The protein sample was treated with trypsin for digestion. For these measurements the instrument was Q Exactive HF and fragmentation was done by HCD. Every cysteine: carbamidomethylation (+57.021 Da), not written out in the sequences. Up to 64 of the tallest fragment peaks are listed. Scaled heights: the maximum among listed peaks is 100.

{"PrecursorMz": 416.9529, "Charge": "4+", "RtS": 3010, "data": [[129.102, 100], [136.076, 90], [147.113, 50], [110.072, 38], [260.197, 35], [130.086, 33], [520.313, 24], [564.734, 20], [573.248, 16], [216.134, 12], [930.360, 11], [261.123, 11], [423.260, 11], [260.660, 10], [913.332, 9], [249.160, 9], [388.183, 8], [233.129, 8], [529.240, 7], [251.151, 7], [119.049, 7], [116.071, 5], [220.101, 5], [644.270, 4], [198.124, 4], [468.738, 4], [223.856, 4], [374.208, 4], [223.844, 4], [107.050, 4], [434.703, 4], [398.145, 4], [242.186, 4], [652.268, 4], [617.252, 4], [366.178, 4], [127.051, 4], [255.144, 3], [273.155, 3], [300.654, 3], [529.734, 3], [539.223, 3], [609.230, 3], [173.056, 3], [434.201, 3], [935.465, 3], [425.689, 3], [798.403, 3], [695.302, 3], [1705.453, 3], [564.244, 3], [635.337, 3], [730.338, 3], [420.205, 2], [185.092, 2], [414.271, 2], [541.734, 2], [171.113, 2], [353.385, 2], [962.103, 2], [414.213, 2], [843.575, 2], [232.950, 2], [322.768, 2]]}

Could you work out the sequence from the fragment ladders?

Precursor: m/z 416.9529; charge: 4+; neutral mass: 1663.782 Da.

y series | from C-terminus | start H2O + H+ (19.018):
y1 147.113: +128.095 = K
y2 260.197: +113.084 = L/I
y3 423.260: +163.063 = Y
y4 520.313: +97.053 = P
y5 635.337: +115.024 = D
y6 798.403: +163.066 = Y
y7 935.465: +137.062 = H
MH+ minus the last y ion: 729.32 = an unresolved gap

b ions, from the N-terminus, starting at a proton (1.007):
b2 216.134: +215.127 = a gap, perhaps K + S
b3 273.155: +57.021 = G
b4 388.183: +115.028 = D
b6 617.252: +229.069 = a gap, perhaps D + N
b7 730.338: +113.086 = L/I

Combined: [215.127 Da]GD[229.069 Da]LHYDPYLK. These steps give only the mass of each gap. I and L are not distinguished.

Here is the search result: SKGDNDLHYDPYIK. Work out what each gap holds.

- SK: calculated 215.127, observed 215.127
- ND: calculated 229.070, observed 229.069
Its calculated mass is 1663.784 Da, and the precursor gives 1663.782.

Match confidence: 99%
Fragment matches:
ion	m/z
y1-H2O+	129.10
imm(Y)	136.08
y1+	147.11
imm(H)	110.07
y2+	260.20
y1-NH3+	130.09
y4+	520.31
b10-NH3++	564.73
b10++	573.25
b2+	216.13
int. PY	261.12
y3+	423.26
y4++	260.66
b4+	388.18
int. PY-CO	233.13
int. DLHY	529.24
int. LH	251.15
b2-H2O+	198.12
int. PYI	374.21
y2-H2O+	242.19
b6+	617.25
int. DLH	366.18
b3-H2O+	255.14
b3+	273.16
int. GD	173.06
b8++	434.20
y7+	935.47
b8-NH3++	425.69
y6+	798.40
b10-H2O++	564.24
y5+	635.34
b7+	730.34
int. LHY	414.21